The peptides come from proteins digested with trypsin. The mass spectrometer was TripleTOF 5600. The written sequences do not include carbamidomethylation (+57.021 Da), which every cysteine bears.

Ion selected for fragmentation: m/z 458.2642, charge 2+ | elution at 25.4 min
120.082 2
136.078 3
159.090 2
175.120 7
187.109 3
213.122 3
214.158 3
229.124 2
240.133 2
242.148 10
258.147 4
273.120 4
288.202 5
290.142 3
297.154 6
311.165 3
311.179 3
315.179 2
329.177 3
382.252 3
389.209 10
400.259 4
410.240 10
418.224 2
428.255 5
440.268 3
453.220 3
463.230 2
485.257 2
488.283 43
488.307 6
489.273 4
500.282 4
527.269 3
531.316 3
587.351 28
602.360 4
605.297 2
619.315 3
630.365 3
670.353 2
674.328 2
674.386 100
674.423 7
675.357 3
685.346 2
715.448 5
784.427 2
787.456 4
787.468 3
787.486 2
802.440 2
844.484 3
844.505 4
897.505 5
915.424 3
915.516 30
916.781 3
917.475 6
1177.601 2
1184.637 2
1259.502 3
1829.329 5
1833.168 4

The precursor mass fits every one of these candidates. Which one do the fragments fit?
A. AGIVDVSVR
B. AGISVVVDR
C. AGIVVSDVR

Option: B; peptide: AGISVVVDR.

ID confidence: confident, 99%
Fragment assignments: 175.120 y1, 290.142 y2, 389.209 y3, 488.283 y4, 587.351 y5, 674.386 y6, 787.468 y7, 844.484 y8, 242.148 b3, 329.177 b4, 428.255 b5, 273.120 y2-NH3, 410.240 b5-H2O, 214.158 a3, 187.109 SV internal, 240.133 GIS-H2O internal, 258.147 GIS internal